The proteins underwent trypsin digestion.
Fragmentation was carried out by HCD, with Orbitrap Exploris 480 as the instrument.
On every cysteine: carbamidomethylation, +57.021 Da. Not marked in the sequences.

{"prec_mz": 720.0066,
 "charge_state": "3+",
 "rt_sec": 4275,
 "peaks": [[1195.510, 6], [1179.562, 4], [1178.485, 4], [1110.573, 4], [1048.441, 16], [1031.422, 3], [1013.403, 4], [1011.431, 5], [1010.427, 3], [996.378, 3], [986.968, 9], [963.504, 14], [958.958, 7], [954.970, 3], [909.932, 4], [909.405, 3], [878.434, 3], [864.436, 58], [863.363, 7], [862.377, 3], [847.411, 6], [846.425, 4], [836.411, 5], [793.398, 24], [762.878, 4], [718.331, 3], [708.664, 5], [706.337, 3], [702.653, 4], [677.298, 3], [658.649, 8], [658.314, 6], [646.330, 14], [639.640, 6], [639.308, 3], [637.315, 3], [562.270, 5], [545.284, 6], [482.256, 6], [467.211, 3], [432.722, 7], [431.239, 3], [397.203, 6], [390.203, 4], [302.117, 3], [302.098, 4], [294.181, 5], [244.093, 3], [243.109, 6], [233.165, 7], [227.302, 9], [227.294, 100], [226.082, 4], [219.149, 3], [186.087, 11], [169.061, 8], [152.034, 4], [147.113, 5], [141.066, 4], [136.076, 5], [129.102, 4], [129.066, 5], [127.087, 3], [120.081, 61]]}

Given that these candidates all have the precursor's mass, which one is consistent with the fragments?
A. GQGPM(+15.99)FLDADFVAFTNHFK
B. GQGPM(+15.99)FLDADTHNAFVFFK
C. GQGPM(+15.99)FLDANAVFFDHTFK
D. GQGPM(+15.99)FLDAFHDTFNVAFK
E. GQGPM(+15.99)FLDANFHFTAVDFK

The answer is A. Matched b and y ion counts: 22 for A, 12 for B, 10 for C, 10 for D and 10 for E.

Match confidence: 99%
What each peak is:
120.081  imm(F)
129.102  y1-H2O+
147.113  y1+
169.061  b2-NH3+
186.087  b2+
226.082  b3-NH3+
243.109  b3+
294.181  y2+
302.098  int(DAD)
302.117  int(GPM(+15.99))
397.203  y6++
431.239  y3+
432.722  y7++
482.256  y8++
545.284  y4+
639.308  y16+++
639.640  y16+++ isotope
646.330  y5+
658.314  y17+++
658.649  y17+++ isotope
706.337  y12++
762.878  y13++
793.398  y6+
836.411  y14++
846.425  y7-H2O+
847.411  y7-NH3+
862.377  b8+
864.436  y7+
909.932  y15++
954.970  y17-CH4SO++
963.504  y8+
986.968  y17++
1031.422  b10-NH3+
1048.441  b10+
1110.573  y9+
1178.485  b11-NH3+
1195.510  b11+